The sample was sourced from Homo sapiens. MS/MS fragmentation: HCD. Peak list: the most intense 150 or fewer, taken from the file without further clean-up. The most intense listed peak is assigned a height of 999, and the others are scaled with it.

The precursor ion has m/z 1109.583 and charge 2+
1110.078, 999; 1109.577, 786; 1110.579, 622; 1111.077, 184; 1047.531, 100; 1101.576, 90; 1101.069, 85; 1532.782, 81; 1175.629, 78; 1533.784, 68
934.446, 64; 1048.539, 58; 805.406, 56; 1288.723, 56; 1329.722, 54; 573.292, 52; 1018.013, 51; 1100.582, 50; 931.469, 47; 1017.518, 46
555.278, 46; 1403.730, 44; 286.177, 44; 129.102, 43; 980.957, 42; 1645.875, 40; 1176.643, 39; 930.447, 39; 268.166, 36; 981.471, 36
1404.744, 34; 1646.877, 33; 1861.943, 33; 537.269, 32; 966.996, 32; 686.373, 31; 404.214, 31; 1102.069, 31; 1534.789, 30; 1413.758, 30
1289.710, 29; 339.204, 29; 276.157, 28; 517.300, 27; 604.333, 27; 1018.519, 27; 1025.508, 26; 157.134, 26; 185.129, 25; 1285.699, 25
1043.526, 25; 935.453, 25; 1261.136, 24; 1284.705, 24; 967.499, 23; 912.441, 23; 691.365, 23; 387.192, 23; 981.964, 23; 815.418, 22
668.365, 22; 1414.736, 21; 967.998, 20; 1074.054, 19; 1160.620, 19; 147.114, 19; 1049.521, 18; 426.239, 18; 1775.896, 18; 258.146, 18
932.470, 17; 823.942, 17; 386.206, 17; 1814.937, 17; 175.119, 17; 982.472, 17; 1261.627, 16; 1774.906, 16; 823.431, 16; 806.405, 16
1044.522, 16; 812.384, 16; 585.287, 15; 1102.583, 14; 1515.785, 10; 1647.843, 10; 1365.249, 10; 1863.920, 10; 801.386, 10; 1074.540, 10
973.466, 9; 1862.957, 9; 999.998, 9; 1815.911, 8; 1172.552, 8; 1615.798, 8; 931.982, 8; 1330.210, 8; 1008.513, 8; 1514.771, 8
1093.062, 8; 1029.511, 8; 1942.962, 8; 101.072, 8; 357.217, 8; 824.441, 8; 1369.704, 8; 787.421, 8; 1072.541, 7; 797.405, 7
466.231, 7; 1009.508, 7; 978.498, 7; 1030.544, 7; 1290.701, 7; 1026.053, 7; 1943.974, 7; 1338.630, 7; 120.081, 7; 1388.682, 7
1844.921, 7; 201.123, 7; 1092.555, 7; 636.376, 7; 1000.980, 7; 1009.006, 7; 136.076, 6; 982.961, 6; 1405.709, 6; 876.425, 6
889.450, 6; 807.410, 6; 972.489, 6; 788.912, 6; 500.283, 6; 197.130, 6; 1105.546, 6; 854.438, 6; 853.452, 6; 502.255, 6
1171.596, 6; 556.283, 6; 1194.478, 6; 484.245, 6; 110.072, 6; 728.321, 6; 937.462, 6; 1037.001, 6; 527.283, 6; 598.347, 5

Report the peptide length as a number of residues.
20 residues long.

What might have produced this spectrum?
1. ALTASEIEDLKLENSSLQEK [99%]

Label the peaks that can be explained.
147.114 is y1 +K, 276.157 is y2 +E, 404.214 is y3 +Q, 517.300 is y4 +L, 604.333 is y5 +S, 691.365 is y6 +S, 805.406 is y7 +N, 934.446 is y8 +E, 1047.531 is y9 +L, 1175.629 is y10 +K, 1288.723 is y11 +L, 1403.730 is y12 +D, 1532.782 is y13 +E, 1645.875 is y14 +I, 823.431 is y14^2, 1774.906 is y15 +E, 1861.943 is y16 +S, 931.469 is y16^2, 966.996 is y17^2 +A, 1017.518 is y18^2 +T, 1074.054 is y19^2 +L, 185.129 is b2 +AL, 286.177 is b3 +T, 357.217 is b4 +A, 573.292 is b6 +SE, 686.373 is b7 +I, 815.418 is b8 +E, 930.447 is b9 +D, 1043.526 is b10 +L, 1284.705 is b12 +KL, 1413.758 is b13 +E, 1814.937 is b17, 129.102 is y1-H2O, 258.146 is y2-H2O, 386.206 is y3-H2O, 387.192 is y3-NH3, 1029.511 is y9-H2O, 1514.771 is y13-H2O, 1844.921 is y16-NH3, 1008.513 is y18-H2O^2, 268.166 is b3-H2O, 339.204 is b4-H2O, 426.239 is b5-H2O, 555.278 is b6-H2O, 668.365 is b7-H2O, 797.405 is b8-H2O, 912.441 is b9-H2O, 1025.508 is b10-H2O, 157.134 is a2, 787.421 is a8, 1100.582 is precursor-H2O^2, 1101.069 is precursor-NH3^2, 1109.577 is precursor^2, 201.123 is int. SL, 101.072 is imm(Q), 556.283 is b6-H2O iso1, 806.405 is y7 iso1, 807.410 is y7 iso2, 935.453 is y8 iso1, 967.499 is y17^2 iso1, 967.998 is y17^2 iso2, 1009.006 is y18-H2O^2 iso1, 1009.508 is y18-H2O^2 iso2, 1018.013 is y18^2 iso1, 1018.519 is y18^2 iso2, 1044.522 is b10 iso1, 1048.539 is y9 iso1, 1101.576 is precursor-NH3^2 iso1, 1102.069 is precursor-NH3^2 iso2, 1110.078 is precursor^2 iso1, 1110.579 is precursor^2 iso2, 1111.077 is precursor^2 iso3, 1176.643 is y10 iso1, 1285.699 is b12 iso1, 1404.744 is y12 iso1, 1515.785 is y13-H2O iso1, 1533.784 is y13 iso1, 1534.789 is y13 iso2, 1646.877 is y14 iso1, 1775.896 is y15 iso1, 1862.957 is y16 iso1

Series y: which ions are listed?
y1, y2, y3, y4, y5, y6, y7, y8, y9, y10, y11, y12, y13, y14, y15, y16, y17, y18 and y19.

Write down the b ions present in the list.
b2, b3, b4, b6, b7, b8, b9, b10, b12, b13 and b17.

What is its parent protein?
Hyaluronan mediated motility receptor (HMMR, O75330), residues 464 to 483.

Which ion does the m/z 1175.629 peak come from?
Identity of m/z 1175.629: y10 - the last 10 residues (KLENSSLQEK), charge 1+.